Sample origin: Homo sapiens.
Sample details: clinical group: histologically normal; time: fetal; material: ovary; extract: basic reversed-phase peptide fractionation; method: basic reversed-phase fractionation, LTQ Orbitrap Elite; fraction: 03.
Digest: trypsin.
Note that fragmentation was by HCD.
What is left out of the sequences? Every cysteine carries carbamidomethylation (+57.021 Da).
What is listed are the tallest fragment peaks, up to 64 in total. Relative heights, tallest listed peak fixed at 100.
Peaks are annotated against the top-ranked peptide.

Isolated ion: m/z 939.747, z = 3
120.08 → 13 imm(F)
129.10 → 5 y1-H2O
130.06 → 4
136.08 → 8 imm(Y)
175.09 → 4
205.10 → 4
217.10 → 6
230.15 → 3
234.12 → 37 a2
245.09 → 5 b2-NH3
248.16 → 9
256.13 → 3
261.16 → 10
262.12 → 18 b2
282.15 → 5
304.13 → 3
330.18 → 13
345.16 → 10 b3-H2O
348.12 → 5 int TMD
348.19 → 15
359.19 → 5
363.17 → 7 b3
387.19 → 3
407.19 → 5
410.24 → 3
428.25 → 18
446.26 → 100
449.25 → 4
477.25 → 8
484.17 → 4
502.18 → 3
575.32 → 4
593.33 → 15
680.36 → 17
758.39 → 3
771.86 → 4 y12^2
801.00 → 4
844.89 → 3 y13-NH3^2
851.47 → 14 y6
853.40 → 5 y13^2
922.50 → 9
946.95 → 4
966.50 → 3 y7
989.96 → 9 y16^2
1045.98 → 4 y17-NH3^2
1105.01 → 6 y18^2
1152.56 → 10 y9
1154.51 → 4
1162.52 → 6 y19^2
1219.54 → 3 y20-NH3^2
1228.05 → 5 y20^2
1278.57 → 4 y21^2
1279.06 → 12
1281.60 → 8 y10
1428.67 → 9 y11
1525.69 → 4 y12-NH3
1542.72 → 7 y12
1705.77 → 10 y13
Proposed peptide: NFTMDTESSVYNFEGEDYREKQK
Match confidence: 0.99
Calculated monoisotopic mass: 2816.2236 Da | Bond coverage: 12 of 22 | From protein: SWI/SNF-related matrix-associated actin-dependent regulator of chromatin subfamily A member 5 (SMARCA5, O60264) | Protein's organism: Homo sapiens | Observed mass: 2816.219 Da